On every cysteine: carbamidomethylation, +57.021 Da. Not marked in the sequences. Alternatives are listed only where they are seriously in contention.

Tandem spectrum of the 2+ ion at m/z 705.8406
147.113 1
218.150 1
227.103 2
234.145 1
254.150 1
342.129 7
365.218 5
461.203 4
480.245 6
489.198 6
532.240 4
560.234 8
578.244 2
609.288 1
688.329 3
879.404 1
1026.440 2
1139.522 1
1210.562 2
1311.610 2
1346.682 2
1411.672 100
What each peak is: 147.113 y1; 234.145 y2; 254.150 b3-18; 879.404 y8; 1026.440 y9; 1139.522 y10; 1210.562 y11; 1311.610 y12
Candidates, best first:
1. VTAIM[Oxidation]SDKGEESK (90%)
Mods: oxidation on M5 | Chemical formula: C57H99N15O24S | Calculated mass: 1409.6708 Da | Mass error: -2.9 ppm | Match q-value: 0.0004 | Protein: Elongation factor TuB, chloroplastic-like (LOC107822214, A0A1S4CSG9) | Position in protein: 428-440 | Observed mass: 1409.667 Da | Order taken from the database: S6-E11

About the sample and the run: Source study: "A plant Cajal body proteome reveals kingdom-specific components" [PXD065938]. In terms of species, the sample is from Nicotiana benthamiana. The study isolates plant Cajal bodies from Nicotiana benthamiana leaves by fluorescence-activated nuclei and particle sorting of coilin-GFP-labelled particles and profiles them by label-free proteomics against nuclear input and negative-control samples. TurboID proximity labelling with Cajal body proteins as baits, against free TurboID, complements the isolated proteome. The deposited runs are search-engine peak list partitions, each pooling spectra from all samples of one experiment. Recorded for this sample: material: leaf nuclear fractions and isolated Cajal bodies; extract: fluorescence-activated sorted nuclei and particles, crosslink reversed; method: label-free, Orbitrap Exploris 480, top20 HCD; pooled peak list. Enzymatic digestion was performed using trypsin. The peak lists were processed by MaxQuant, which moves fragments of known charge to their 1+ m/z.